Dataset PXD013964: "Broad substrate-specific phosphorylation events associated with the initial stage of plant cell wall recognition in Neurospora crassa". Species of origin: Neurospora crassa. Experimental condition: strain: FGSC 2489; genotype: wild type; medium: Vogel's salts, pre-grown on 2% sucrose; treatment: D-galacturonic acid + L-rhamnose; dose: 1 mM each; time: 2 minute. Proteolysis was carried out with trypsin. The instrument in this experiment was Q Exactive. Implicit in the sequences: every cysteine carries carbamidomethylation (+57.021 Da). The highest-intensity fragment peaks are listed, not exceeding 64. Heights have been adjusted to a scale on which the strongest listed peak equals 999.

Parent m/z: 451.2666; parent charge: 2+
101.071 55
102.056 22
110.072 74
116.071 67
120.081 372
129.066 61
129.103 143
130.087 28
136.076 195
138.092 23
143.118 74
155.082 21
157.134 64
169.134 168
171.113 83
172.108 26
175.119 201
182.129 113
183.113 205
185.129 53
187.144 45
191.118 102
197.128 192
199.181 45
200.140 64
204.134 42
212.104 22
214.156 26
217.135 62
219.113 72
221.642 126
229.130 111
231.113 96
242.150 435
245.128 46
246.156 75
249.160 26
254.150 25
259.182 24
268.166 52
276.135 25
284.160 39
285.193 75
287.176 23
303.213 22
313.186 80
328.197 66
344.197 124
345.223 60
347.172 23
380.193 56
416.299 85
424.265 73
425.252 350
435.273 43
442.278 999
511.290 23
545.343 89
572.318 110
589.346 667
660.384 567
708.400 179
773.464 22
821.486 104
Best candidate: AGLAFPVGR(+14.02)
Probability correct: 0.75
Also possible: other - 0.25
Observed mass: 900.519 Da
Peak identities:
442.278,y4
589.346,y5
660.384,y6
242.150,b3
120.081,Imm-F
425.252,y4-NH3
197.128,int(PV)
169.134,int(PV-CO)
221.642,y4(2+)
344.197,int(FPV)
229.130,y2-NH3
572.318,y5-NH3
191.118,int(AF-CO)
171.113,int(GL)
313.186,b4
246.156,y2
285.193,a4
143.118,int(GL-CO)
424.265,y4-H2O
219.113,int(AF)
328.197,y3-NH3
157.134,int(LA-CO)
217.135,int(FP-CO)
129.066,b2
345.223,y3
101.071,a2
185.129,int(LA)
245.128,int(FP)
172.108,y1-NH3
214.156,a3
254.150,int(PVG)
773.464,y7